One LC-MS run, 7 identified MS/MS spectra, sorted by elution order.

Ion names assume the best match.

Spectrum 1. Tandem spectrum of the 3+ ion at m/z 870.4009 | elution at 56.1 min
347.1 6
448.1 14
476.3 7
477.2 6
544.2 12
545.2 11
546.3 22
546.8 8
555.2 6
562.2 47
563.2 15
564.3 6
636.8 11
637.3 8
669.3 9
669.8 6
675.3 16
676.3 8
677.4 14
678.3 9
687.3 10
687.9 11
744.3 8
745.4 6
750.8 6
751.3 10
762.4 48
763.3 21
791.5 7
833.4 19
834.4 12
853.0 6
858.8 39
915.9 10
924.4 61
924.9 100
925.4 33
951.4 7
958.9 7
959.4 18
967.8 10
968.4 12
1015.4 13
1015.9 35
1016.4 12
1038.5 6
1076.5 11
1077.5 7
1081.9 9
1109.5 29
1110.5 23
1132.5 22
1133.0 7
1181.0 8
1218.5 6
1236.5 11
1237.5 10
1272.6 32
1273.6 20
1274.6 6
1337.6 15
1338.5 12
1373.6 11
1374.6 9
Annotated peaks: 347.1 y3 +DGR, 448.1 y4 +T, 562.2 y5 +N, 675.3 y6 +L, 762.4 y7 +S, 833.4 y8 +A, 1076.5 y10 +DQ, 1236.5 y11 +C(+57.02), 1337.6 y12 +T, 669.3 y12^2, 751.3 y13^2 +Y, 564.3 b3 +(+304.21)-TAS, 677.4 b4 +L, 791.5 b5 +N, 951.4 b6 +C(+57.02), 476.3 b6^2, 1038.5 b7 +S, 1109.5 b8 +A, 555.2 b8^2, 1272.6 b9 +Y, 636.8 b9^2, 1373.6 b10 +T, 687.3 b10^2, 924.9 b14^2, 968.4 b15^2 +S, 1081.9 b17^2 +LN, 1132.5 b18^2 +T, 544.2 y5-18, 744.3 y7-18, 546.3 b3-18, 1015.9 b16-18^2, 563.2 y5 M+1, 676.3 y6 M+1, 763.3 y7 M+1, 834.4 y8 M+1, 1077.5 y10 M+1, 1110.5 b8 M+1, 1237.5 y11 M+1, 1273.6 b9 M+1, 1338.5 y12 M+1, 1374.6 b10 M+1
Proposed peptide: (+304.21)-TASLNC(+57.02)SAYTC(+57.02)DQASLNTDGR
P(correct): 0.99

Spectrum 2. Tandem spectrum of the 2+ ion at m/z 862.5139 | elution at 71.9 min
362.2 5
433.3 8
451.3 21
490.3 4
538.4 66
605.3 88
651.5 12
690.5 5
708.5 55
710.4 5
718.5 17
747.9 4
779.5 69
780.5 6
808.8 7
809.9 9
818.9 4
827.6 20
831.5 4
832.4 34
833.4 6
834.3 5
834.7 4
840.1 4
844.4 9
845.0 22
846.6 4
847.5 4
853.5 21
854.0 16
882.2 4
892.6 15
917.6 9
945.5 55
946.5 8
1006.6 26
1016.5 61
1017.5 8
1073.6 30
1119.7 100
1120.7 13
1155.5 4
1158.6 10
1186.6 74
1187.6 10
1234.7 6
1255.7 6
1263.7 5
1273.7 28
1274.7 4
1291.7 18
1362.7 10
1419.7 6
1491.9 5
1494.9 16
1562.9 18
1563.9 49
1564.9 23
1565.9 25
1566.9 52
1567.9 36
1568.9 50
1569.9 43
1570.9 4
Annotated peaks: 451.3 y1 +K(+304.21), 538.4 y2 +S, 651.5 y3 +I, 708.5 y4 +G, 779.5 y5 +A, 892.6 y6 +I, 1006.6 y7 +N, 1119.7 y8 +L, 1234.7 y9 +D, 1291.7 y10 +G, 1362.7 y11 +A, 362.2 b1 +(+304.21)-G, 490.3 b3 +AG, 605.3 b4 +D, 718.5 b5 +L, 832.4 b6 +N, 945.5 b7 +I, 1016.5 b8 +A, 1073.6 b9 +G, 1186.6 b10 +I, 1273.7 b11 +S, 1255.7 b11-18, 917.6 a7, 1158.6 a10, 853.5 prec-18^2, 780.5 y5 M+1, 833.4 b6 M+1, 946.5 b7 M+1, 1017.5 b8 M+1, 1120.7 y8 M+1, 1187.6 b10 M+1
Proposed peptide: (+304.21)-GAGDLNIAGISK(+304.21)
P(correct): 0.99

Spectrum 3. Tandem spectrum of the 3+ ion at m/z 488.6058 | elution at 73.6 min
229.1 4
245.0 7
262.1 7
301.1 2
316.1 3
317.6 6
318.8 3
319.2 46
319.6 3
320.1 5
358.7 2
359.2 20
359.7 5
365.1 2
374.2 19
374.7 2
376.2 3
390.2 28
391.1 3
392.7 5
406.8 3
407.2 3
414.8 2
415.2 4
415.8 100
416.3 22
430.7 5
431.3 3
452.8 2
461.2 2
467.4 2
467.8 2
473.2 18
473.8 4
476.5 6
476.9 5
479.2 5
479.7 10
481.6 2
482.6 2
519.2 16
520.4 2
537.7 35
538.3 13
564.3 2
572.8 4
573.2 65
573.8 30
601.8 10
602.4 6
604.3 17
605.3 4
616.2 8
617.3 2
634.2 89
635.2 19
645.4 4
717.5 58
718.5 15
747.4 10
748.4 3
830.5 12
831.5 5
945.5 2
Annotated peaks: 262.1 y2 +SR, 319.2 y3 +G, 390.2 y4 +A, 519.2 y5 +E, 634.2 y6 +D, 317.6 y6^2, 747.4 y7 +I, 374.2 y7^2, 430.7 y8^2 +L, 376.2 b1 +(+304.21)-A, 604.3 b3 +ID, 717.5 b4 +L, 359.2 b4^2, 830.5 b5 +I, 415.8 b5^2, 945.5 b6 +D, 473.2 b6^2, 537.7 b7^2 +E, 573.2 b8^2 +A, 601.8 b9^2 +G, 645.4 b10^2 +S, 616.2 y6-18, 406.8 b5-18^2, 564.3 b8-18^2, 391.1 y4 M+1, 520.4 y5 M+1, 605.3 b3 M+1, 617.3 y6-18 M+1, 635.2 y6 M+1, 718.5 b4 M+1, 748.4 y7 M+1, 831.5 b5 M+1
Proposed peptide: (+304.21)-AIDLIDEAGSR
P(correct): 0.99

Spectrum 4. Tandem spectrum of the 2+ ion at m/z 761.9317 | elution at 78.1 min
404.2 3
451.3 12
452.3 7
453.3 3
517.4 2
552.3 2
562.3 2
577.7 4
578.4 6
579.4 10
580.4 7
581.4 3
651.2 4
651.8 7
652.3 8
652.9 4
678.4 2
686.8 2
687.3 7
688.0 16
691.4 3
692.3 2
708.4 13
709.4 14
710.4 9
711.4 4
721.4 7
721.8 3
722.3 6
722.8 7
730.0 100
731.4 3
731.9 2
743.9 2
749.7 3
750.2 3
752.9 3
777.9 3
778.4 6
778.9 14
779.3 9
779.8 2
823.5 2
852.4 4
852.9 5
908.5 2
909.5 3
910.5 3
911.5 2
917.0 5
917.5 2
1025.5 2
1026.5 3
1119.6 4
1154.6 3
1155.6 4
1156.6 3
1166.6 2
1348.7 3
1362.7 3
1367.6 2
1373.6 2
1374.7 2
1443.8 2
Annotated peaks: 708.4 y6, 1119.6 y10, 404.2 b1 +(+304.21)-V, 517.4 b2 +I, 1348.7 b10, 691.4 y6-17, 752.9 prec-18^2
Proposed peptide: (+304.21)-VIQGLSM(+15.99)AIDR
P(correct): 0.90

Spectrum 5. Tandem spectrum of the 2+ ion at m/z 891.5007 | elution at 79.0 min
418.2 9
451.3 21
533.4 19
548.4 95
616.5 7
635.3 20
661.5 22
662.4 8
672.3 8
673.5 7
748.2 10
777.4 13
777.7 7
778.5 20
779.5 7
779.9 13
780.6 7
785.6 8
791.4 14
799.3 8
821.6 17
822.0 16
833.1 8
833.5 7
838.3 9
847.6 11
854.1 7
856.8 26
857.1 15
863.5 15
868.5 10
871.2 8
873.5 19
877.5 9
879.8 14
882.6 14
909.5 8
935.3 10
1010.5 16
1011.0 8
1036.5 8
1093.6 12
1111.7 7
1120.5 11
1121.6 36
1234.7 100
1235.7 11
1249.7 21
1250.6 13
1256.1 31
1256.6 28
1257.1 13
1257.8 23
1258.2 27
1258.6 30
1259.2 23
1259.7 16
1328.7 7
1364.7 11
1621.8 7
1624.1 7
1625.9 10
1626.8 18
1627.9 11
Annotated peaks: 451.3 y1 +K(+304.21), 548.4 y2 +P, 661.5 y3 +L, 847.6 y4 +W, 1120.5 y7 +ESG, 1249.7 y8 +E, 1364.7 y9 +D, 418.2 b1 +(+304.21)-I, 533.4 b2 +D, 662.4 b3 +E, 791.4 b4 +E, 935.3 b6 +SG, 1121.6 b7 +W, 1234.7 b8 +L, 616.5 y8-18^2, 1093.6 a7, 882.6 prec-18^2, 1235.7 b8 M+1, 1250.6 y8 M+1
Proposed peptide: (+304.21)-IDEESGWLPK(+304.21)
P(correct): 0.99

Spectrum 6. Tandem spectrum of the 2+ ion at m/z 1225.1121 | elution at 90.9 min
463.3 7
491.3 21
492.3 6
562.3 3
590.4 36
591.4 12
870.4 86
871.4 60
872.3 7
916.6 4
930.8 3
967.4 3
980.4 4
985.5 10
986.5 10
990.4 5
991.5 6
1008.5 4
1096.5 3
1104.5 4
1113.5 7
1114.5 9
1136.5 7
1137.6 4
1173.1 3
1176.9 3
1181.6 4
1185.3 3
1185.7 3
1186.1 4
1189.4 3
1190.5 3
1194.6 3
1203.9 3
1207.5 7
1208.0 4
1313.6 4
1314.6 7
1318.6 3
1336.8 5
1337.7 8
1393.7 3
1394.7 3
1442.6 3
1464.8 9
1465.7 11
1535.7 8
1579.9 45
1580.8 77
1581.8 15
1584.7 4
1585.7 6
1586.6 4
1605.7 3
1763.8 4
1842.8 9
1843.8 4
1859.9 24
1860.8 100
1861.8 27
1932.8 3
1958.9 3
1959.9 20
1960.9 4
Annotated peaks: 870.4 y8, 985.5 y9 +D, 1113.5 y11 +GA, 1313.6 y13 +SL, 1859.9 y18, 1958.9 y19 +V, 491.3 b1 +(+304.21)-W, 590.4 b2 +V, 1008.5 b6, 1136.5 b7 +Q, 1336.8 b9 +SL, 1393.7 b10 +G, 1464.8 b11 +A, 1579.9 b12 +D, 967.4 y9-18, 1096.5 y11-17, 1842.8 y18-17, 1318.6 b9-18, 463.3 a1, 562.3 a2, 492.3 b1 M+1, 591.4 b2 M+1, 871.4 y8 M+1, 1137.6 b7 M+1, 1394.7 b10 M+1, 1843.8 y18-17 M+1
Proposed peptide: (+304.21)-WVPGTYQSLGADGFGFADTR
P(correct): 0.90

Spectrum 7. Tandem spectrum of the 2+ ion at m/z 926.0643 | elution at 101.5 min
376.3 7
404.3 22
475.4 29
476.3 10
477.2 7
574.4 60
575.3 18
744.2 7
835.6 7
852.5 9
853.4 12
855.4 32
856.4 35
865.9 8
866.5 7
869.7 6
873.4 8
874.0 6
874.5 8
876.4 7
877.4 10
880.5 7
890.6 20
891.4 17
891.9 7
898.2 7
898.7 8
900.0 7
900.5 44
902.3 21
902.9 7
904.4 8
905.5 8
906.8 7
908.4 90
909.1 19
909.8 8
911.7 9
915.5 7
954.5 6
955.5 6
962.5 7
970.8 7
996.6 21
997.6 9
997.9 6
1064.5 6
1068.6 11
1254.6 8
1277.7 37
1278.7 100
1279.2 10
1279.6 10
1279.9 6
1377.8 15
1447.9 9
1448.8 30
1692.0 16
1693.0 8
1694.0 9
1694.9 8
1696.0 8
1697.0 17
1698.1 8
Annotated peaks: 855.4 y7, 954.5 y8 +V, 1277.7 y11 +PLL, 1447.9 y13 +AV, 404.3 b1 +(+304.21)-V, 475.4 b2 +A, 574.4 b3 +V, 996.6 b7, 376.3 a1, 869.7 a6, 476.3 b2 M+1, 575.3 b3 M+1, 997.6 b7 M+1
Proposed peptide: (+304.21)-VAVPLLVPWNPSVR
P(correct): 0.90

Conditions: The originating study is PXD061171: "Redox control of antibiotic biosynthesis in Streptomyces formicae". The sample was obtained from Streptomyces formicae. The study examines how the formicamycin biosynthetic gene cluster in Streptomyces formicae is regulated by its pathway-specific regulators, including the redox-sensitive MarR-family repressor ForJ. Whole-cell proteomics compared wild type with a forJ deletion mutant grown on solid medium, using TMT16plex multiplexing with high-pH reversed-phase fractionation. Experimental condition: material: whole-cell biomass; medium: SFM agar; time: 5 days growth. Digest: trypsin. These are CID spectra acquired on Orbitrap Eclipse. Fragment m/z values are accurate only to about 0.5.